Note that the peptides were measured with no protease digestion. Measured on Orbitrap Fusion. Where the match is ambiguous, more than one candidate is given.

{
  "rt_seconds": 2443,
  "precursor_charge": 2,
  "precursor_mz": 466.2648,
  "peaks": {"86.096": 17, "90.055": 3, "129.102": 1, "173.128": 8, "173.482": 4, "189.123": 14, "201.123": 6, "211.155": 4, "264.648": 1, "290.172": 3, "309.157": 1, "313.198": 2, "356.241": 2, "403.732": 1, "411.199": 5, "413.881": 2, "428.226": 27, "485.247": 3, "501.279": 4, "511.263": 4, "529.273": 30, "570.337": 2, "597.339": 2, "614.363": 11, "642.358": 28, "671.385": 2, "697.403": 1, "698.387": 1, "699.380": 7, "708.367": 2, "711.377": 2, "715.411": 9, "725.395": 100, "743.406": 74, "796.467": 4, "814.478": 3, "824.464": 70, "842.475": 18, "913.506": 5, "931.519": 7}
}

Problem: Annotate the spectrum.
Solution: b7-H2O = 725.395, b7 = 743.406, b8-H2O = 824.464, b5 = 529.273, b6 = 642.358, b4 = 428.226, b8 = 842.475, Imm-L/I = 86.096, y2 = 189.123, a6 = 614.363, a7 = 715.411, int TV-CO = 173.128, precursor = 931.519, int TV = 201.123, b4-NH3 = 411.199, b5-H2O = 511.263, a5 = 501.279, a8 = 814.478, y3 = 290.172, y1 = 90.055, b3 = 313.198

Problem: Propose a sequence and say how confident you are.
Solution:
1. RVGDTITVA 99%

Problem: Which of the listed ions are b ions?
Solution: b3, b4, b5, b6, b7 and b8.

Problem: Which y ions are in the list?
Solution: y1, y2 and y3.

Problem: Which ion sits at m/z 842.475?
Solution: That peak, m/z 842.475, is b8: the first 8 residues (RVGDTITV), charge 1+.

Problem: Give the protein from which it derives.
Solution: Leucine zipper protein 1 (LUZP1, Q86V48), residues 1008 to 1016.